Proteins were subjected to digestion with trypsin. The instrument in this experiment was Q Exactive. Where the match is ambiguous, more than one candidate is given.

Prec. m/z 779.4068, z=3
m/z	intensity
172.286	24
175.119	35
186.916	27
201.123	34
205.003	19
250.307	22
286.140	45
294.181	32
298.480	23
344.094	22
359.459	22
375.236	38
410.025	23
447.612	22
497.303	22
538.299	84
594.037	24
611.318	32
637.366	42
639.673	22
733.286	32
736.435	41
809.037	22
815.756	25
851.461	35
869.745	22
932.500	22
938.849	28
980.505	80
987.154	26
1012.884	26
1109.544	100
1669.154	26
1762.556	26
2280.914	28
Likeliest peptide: VGEVTPPVAYTIEEDVVYSIR
Chance of being right: 90%
Not ruled out: none in contention
Mods: none
Chemical formula: C106H166N24O35
Calculated monoisotopic mass: 2335.1947 Da
Error: +1.6 ppm
Explained intensity: 49%
Backbone bonds with an ion: 9 of 20
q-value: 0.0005
Observed mass: 2335.199 Da
Peaks accounted for:
mz,ion
175.12,y_1
375.24,y_3
538.30,y_4
637.37,y_5
736.44,y_6
851.46,y_7
980.51,y_8
1109.54,y_9
286.14,b_3
201.12,internal VT
294.18,internal PPV